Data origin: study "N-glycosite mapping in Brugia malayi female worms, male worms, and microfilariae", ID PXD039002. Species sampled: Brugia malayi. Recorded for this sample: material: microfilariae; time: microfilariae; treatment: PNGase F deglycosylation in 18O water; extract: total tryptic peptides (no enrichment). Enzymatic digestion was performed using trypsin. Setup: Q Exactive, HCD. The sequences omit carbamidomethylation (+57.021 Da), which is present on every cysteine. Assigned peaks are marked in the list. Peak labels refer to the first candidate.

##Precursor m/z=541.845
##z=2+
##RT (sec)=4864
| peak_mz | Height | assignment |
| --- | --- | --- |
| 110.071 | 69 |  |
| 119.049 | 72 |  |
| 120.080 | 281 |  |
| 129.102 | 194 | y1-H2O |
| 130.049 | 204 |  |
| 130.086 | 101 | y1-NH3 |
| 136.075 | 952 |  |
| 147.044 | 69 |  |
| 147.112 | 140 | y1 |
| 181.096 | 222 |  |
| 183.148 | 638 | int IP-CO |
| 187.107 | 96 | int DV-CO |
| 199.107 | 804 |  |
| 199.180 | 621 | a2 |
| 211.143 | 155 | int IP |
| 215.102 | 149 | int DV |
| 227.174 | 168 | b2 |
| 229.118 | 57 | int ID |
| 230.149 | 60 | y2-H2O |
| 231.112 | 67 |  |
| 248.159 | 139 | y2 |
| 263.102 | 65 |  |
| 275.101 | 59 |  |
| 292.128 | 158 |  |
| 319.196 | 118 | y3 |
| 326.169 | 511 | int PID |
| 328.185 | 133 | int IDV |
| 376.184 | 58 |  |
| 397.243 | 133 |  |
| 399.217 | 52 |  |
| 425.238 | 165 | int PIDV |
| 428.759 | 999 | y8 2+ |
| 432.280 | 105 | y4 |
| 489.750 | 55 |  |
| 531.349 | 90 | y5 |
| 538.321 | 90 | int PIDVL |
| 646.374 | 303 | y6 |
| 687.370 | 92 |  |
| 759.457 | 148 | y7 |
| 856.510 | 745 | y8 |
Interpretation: IIPIDVLATK
Confidence in the match: very high
Not ruled out: none close
Modifications: none
Theoretical neutral mass: 1081.6747 Da
Share of listed intensity explained: 63%
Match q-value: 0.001
Observed mass: 1081.675 Da